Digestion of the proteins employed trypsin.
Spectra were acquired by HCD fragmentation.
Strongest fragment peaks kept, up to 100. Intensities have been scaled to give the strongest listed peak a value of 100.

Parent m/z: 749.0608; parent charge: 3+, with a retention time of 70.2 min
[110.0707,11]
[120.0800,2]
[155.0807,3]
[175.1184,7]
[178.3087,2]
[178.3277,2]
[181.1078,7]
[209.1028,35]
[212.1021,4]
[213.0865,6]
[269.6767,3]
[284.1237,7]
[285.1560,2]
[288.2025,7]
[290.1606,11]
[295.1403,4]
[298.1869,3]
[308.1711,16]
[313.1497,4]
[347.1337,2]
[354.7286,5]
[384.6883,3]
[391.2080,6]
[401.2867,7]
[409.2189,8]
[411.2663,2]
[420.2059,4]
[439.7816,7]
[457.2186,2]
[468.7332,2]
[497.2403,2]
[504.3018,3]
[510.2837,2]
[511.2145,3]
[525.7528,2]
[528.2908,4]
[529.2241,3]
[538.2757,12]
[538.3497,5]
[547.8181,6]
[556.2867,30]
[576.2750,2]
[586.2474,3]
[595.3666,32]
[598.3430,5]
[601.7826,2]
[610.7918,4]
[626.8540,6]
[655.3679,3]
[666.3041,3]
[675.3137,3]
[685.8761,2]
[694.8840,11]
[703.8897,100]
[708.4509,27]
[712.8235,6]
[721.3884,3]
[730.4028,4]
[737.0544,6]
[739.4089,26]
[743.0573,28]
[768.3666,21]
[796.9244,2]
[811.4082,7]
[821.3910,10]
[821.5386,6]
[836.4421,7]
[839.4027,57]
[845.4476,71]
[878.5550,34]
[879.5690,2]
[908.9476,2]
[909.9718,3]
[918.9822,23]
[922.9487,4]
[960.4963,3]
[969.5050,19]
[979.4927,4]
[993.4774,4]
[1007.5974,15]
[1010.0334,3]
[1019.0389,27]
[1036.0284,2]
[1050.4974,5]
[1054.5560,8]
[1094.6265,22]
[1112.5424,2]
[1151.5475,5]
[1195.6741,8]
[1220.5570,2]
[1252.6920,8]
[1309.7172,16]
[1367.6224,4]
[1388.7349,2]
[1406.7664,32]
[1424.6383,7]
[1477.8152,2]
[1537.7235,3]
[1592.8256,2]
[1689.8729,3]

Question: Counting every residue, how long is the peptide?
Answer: The peptide is 22 residues long.

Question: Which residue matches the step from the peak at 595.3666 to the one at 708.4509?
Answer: The gap is 113.0843, which matches leucine or isoleucine (L/I), residue mass 113.0841.

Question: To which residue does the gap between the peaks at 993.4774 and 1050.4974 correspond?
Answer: The two peaks differ by 57.0200; this matches glycine (G), residue mass 57.0215.

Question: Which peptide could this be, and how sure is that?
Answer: HAVTFPDAPGGTSEGLLGHIIR
Probability correct: 99%

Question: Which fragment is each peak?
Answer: 110.0707 imm H | 120.0800 imm F | 155.0807 internal PG | 175.1184 y(1) | 181.1078 a(2) | 209.1028 b(2) | 212.1021 internal PGG | 213.0865 internal PD | 269.6767 y(4)++ | 284.1237 internal PDA | 288.2025 y(2) | 290.1606 b(3)-H2O | 298.1869 y(5)++ | 308.1711 b(3) | 313.1497 internal PGGT | 354.7286 y(6)++ | 384.6883 b(7)++ | 391.2080 b(4)-H2O | 401.2867 y(3) | 409.2189 b(4) | 411.2663 y(7)++ | 420.2059 b(8)++ | 439.7816 y(8)++ | 468.7332 b(9)++ | 497.2403 b(10)++ | 504.3018 y(9)++ | 525.7528 b(11)++ | 528.2908 a(5) | 529.2241 internal PGGTSE | 538.2757 b(5)-H2O | 538.3497 y(4) | 547.8181 y(10)++ | 556.2867 b(5) | 576.2750 b(12)++ | 595.3666 y(5) | 598.3430 y(11)++ | 610.7918 b(13)-H2O++ | 626.8540 y(12)++ | 655.3679 y(13)++ | 675.3137 b(14)-H2O++ | 694.8840 y(14)-H2O++ | 703.8897 y(14)++ | 708.4509 y(6) | 712.8235 b(15)++ | 730.4028 y(15)-H2O++ | 739.4089 y(15)++ | 743.0573 prec-H2O+++ | 768.3666 b(7) | 796.9244 y(16)++ | 811.4082 a(8) | 821.3910 b(8)-H2O | 821.5386 y(7) | 836.4421 y(17)-H2O++ | 839.4027 b(8) | 845.4476 y(17)++ | 878.5550 y(8) | 909.9718 y(18)-H2O++ | 918.9822 y(18)++ | 922.9487 b(19)++ | 960.4963 y(19)-H2O++ | 969.5050 y(19)++ | 979.4927 b(20)++ | 993.4774 b(10) | 1007.5974 y(9) | 1010.0334 y(20)-H2O++ | 1019.0389 y(20)++ | 1036.0284 b(21)++ | 1050.4974 b(11) | 1054.5560 y(21)++ | 1094.6265 y(10) | 1151.5475 b(12) | 1195.6741 y(11) | 1220.5570 b(13)-H2O | 1252.6920 y(12) | 1309.7172 y(13) | 1367.6224 b(14) | 1406.7664 y(14) | 1424.6383 b(15) | 1477.8152 y(15) | 1537.7235 b(16) | 1592.8256 y(16)

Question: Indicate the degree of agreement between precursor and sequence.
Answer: Taking 749.0623 as the calculated m/z, the error equals -2.0 ppm.

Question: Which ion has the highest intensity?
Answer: The ion observed at m/z 703.8897 is y(14)++. It represents the last 14 residues (PGGTSEGLLGHIIR), charge 2+.